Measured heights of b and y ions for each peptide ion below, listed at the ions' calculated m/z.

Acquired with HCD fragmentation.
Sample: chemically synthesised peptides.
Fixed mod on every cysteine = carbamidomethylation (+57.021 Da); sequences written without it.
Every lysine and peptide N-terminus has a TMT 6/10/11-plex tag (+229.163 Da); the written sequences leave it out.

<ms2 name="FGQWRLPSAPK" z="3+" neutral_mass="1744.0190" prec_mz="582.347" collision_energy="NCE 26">
<mass>452.7532 473.3285 509.2952 684.9011 728.4504</mass>
<rel_int>1.00 1.00 0.50 0.50 1.00</rel_int>
<assignment>"b5++" "y2" "b6++" "y10++" "y5"</assignment>
</ms2>

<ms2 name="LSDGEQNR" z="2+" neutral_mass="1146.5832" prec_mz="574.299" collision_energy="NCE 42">
<mass>175.1190 289.1619 343.2543 417.2205 430.2863 545.3132 602.3347 603.2845 718.3115 731.3773 805.3435 859.4359</mass>
<rel_int>0.44 0.07 0.21 0.25 0.12 0.52 0.31 1.00 0.06 0.32 0.25 0.12</rel_int>
<assignment>"y1" "y2" "b1" "y3" "b2" "b3" "b4" "y5" "y6" "b5" "y7" "b6"</assignment>
</ms2>

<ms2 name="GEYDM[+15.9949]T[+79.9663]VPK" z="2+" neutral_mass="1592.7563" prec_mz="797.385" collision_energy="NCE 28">
<mass>287.1917 376.2757 416.2343 473.3285 572.3969 579.2976 694.3245 841.3599 900.4464 1121.4424 1178.5366</mass>
<rel_int>0.02 0.09 0.09 1.00 0.31 0.04 0.33 0.04 0.06 0.03 0.01</rel_int>
<assignment>"b1" "y1" "b2" "y2" "y3" "b3" "b4" "b5" "y5" "b7" "y7"</assignment>
</ms2>

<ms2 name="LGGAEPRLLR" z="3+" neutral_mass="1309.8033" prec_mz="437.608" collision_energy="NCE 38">
<mass>175.1190 279.1977 288.2030 327.7241 343.2543 400.2757 401.2871 455.7690 456.2747 457.2972 484.7854 512.3110 528.3343 568.8531 654.4410 657.3769</mass>
<rel_int>0.17 0.02 0.03 1.00 0.05 0.04 0.09 0.06 0.03 0.17 0.06 0.01 0.22 0.02 0.01 0.16</rel_int>
<assignment>"y1" "y4++" "y2" "y5++" "b1" "b2" "y3" "b7++" "y8++" "b3" "y9++" "b8++" "b4" "b9++" "y5" "b5"</assignment>
</ms2>

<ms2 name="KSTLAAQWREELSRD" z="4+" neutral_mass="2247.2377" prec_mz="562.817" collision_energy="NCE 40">
<mass>134.0448 294.2177 337.7337 377.1779 388.2575 444.7996 480.3181 490.2620 500.9732 515.8367 543.9874 545.7675 579.8660 587.0016 619.3046 624.6963 653.7070 672.9056 680.8339 737.3759 748.3472 787.8997 831.4157</mass>
<rel_int>0.12 0.16 0.08 0.20 0.36 0.64 1.00 0.36 0.16 0.80 0.12 0.04 0.56 0.56 0.24 0.16 0.28 0.12 0.16 0.12 0.40 0.12 0.20</rel_int>
<assignment>"y1" "b1++" "b2++" "y3" "b3++" "b4++" "b5++" "y4" "b9+++" "b6++" "b10+++" "y8++" "b7++" "b11+++" "y5" "b12+++" "b13+++" "b8++" "y11++" "y12++" "y6" "y13++" "y14++"</assignment>
</ms2>

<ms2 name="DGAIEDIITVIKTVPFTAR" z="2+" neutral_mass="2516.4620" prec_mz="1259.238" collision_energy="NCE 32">
<mass>175.1190 246.1561 345.1971 347.2037 402.2186 473.2557 494.2722 586.3398 591.3250 631.3951 680.9293 690.3933 715.3824 731.4532 787.9952 791.4410 830.4093 844.5372 864.0214 902.0507 914.5452 943.4934 964.0795 966.5720 1023.1140 1056.5775 1086.1400 1087.1433 1136.6638 1148.6989 1157.6251 1172.1824 1256.6936 1261.7830 1360.8514 1369.7776 1461.8990 1574.9832 1688.0671 1727.0355 1803.0941 1828.0831 1927.1516 1932.1367</mass>
<rel_int>0.16 0.06 0.28 0.04 0.09 0.33 0.02 0.30 0.50 0.03 0.02 0.10 0.26 0.07 0.07 0.18 1.00 0.29 0.02 0.10 0.11 0.36 0.20 0.04 0.05 0.37 0.03 0.67 0.03 0.26 0.15 0.09 0.09 0.29 0.19 0.11 0.43 0.34 0.39 0.07 0.14 0.05 0.08 0.17</rel_int>
<assignment>"y1" "y2" "b1" "y3" "b2" "b3" "y4" "b4" "y5" "y9++" "y10++" "y6" "b5" "y11++" "y12++" "y7" "b6" "y13++" "b12++" "y14++" "b13++" "b7" "b14++" "y15++" "y16++" "b8" "b16++" "y18++" "b17++" "y8" "b9" "b18++" "b10" "y9" "y10" "b11" "y11" "y12" "y13" "b12" "y14" "b13" "b14" "y15"</assignment>
</ms2>

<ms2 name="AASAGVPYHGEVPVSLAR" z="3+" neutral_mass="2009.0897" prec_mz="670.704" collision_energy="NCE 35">
<mass>175.1190 246.1561 301.2073 372.2444 446.2722 459.2765 530.3136 532.7960 542.2928 570.8036 587.3350 635.3249 642.3933 662.8541 684.8591 686.4034 741.4617 783.4562 870.5043 927.5258 946.5195 1064.5847 1227.6481 1324.7008</mass>
<rel_int>0.36 0.03 0.13 0.10 0.05 0.09 0.17 0.18 0.09 0.09 1.00 0.18 0.55 0.06 0.08 0.80 0.21 0.08 0.17 0.95 0.24 0.23 0.11 0.13</rel_int>
<assignment>"y1" "y2" "b1" "b2" "y4" "b3" "b4" "y10++" "b9++" "b10++" "b5" "b11++" "y6" "y12++" "b12++" "b6" "y7" "b7" "y8" "y9" "b8" "y10" "y11" "y12"</assignment>
</ms2>

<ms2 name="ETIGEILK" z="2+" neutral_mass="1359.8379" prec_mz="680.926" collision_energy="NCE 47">
<mass>359.2128 376.2757 460.2605 489.3598 573.3445 602.4438 630.3660 759.4086 788.5079 872.4927</mass>
<rel_int>0.52 1.00 0.47 0.27 0.10 0.08 0.59 0.38 0.10 0.07</rel_int>
<assignment>"b1" "y1" "b2" "y2" "b3" "y3" "b4" "b5" "y5" "b6"</assignment>
</ms2>

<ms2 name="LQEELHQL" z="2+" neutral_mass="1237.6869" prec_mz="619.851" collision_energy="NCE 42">
<mass>132.1019 260.1605 343.2543 397.2194 471.3128 490.2741 600.3555 729.3980 842.4821 979.5410</mass>
<rel_int>0.05 0.03 0.20 0.05 0.19 0.02 0.37 1.00 0.35 0.01</rel_int>
<assignment>"y1" "y2" "b1" "y3" "b2" "b6++" "b3" "b4" "b5" "b6"</assignment>
</ms2>

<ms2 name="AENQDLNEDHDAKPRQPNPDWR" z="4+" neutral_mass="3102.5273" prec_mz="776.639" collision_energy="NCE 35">
<mass>175.1190 301.2073 361.1983 430.2499 531.9652 544.2928 573.2780 583.2967 615.9938 654.3362 672.3514 731.3748 735.3647 755.8340 773.0593 774.0609 784.3737 787.3784 797.4442 806.4119 811.4017 844.4261 854.9576 876.7771 900.4624 915.1194 923.4871 969.9815 977.1458 981.0006 1014.5054 1045.5219 1102.5433 1143.5480 1159.0854 1258.5750 1395.6338 1510.6608</mass>
<rel_int>0.08 0.05 1.00 0.06 0.09 0.05 0.01 0.03 0.13 0.02 0.04 0.02 0.03 0.02 0.03 0.02 0.03 0.25 0.09 0.03 0.01 0.03 0.03 0.01 0.06 0.40 0.07 0.03 0.02 0.04 0.03 0.02 0.03 0.03 0.01 0.14 0.01 0.03</rel_int>
<assignment>"y1" "b1" "y2" "b2" "y11+++" "b3" "y4" "y9++" "y13+++" "y14+++" "b4" "b15+++" "y16+++" "b11++" "y17+++" "b16+++" "y6" "b5" "y11++" "b17+++" "y18+++" "b18+++" "y12++" "b19+++" "b6" "b20+++" "y13++" "b13++" "b21+++" "y14++" "b7" "y15++" "y16++" "b8" "y17++" "b9" "b10" "b11"</assignment>
</ms2>

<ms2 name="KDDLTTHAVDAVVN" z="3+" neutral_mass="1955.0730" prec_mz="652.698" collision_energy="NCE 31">
<mass>133.0608 232.1292 351.7312 409.2446 566.8344 635.3638 670.8824 720.4166 777.9301 813.4486 862.9828</mass>
<rel_int>0.90 1.00 0.10 0.30 0.30 0.50 0.50 0.30 0.70 0.90 0.40</rel_int>
<assignment>"y1" "y2" "b2++" "b3++" "b6++" "b7++" "b8++" "b9++" "b10++" "b11++" "b12++"</assignment>
</ms2>

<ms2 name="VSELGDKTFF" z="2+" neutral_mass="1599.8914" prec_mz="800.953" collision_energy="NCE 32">
<mass>166.0863 313.1547 329.2386 416.2707 545.3132 594.3555 644.8793 658.3973 715.4188 718.4135 771.4603 830.4457 886.4872 943.5087 1056.5928 1185.6353 1187.7036 1272.6674</mass>
<rel_int>0.02 0.02 0.72 0.21 0.56 0.41 0.68 0.31 0.09 0.88 1.00 0.88 0.07 0.31 0.24 0.09 0.01 0.53</rel_int>
<assignment>"y1" "y2" "b1" "b2" "b3" "b7++" "b8++" "b4" "b5" "b9++" "y4" "b6" "y5" "y6" "y7" "y8" "b7" "y9"</assignment>
</ms2>

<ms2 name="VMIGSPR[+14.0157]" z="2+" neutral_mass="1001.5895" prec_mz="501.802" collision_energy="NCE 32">
<mass>189.1346 286.1874 329.2386 373.2194 430.2408 460.2791 543.3250 573.3632 630.3846 674.3654 717.4167 814.4694</mass>
<rel_int>0.83 0.14 0.59 0.04 0.31 0.54 0.28 0.32 0.38 0.92 1.00 0.11</rel_int>
<assignment>"y1" "y2" "b1" "y3" "y4" "b2" "y5" "b3" "b4" "y6" "b5" "b6"</assignment>
</ms2>